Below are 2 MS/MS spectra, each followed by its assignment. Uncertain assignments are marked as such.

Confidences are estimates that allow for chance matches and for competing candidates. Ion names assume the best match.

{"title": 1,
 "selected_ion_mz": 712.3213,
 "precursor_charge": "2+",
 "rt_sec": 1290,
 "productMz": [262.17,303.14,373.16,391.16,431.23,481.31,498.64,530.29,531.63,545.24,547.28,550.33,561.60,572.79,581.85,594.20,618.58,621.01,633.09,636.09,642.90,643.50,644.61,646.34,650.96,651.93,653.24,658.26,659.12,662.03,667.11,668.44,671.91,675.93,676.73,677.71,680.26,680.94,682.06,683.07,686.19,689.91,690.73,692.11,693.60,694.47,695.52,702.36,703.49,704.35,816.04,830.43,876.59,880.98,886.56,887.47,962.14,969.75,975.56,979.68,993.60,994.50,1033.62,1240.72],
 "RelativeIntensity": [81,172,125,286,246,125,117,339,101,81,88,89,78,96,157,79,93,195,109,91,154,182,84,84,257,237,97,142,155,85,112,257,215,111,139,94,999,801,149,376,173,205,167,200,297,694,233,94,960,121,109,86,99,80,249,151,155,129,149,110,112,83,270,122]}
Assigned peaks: b2 = 262.17 | y2 = 303.14 | b3-18 = 373.16 | b3 = 391.16 | y3 = 431.23 | y4 = 530.29 | b10^2 = 561.60 | y10^2 = 581.85 | y5 = 643.50 | y5 isotope = 644.61 | precursor-18^2 = 703.49 | y8 = 886.56 | y8 isotope = 887.47 | b9 = 993.60 | b9 isotope = 994.50 | y9 = 1033.62
Top hit: C(+71.04)SEFGDAIVKHM(+15.99)
Conf.: 70%
Could also be: another sequence or form (confidence 30%)

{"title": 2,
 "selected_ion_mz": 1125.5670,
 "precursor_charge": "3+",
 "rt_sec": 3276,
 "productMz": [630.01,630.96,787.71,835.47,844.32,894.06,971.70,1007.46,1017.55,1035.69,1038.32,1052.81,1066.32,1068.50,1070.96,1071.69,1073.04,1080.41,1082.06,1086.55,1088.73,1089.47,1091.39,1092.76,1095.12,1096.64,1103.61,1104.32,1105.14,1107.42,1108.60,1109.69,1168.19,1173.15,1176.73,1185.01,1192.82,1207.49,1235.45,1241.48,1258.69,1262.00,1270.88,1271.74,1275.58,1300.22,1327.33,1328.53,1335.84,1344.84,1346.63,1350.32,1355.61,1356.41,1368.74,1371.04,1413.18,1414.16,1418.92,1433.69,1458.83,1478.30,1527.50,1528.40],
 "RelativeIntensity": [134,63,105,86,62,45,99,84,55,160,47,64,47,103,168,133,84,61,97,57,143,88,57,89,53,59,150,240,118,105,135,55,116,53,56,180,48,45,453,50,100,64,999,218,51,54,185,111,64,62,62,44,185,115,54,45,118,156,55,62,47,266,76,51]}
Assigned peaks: nothing assigned
Top hit: unassigned

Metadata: The proteins underwent trypsin digestion. Fragmentation by CID; spectra measured on LTQ Orbitrap Elite. Expect fragment mass errors of up to 0.5 m/z.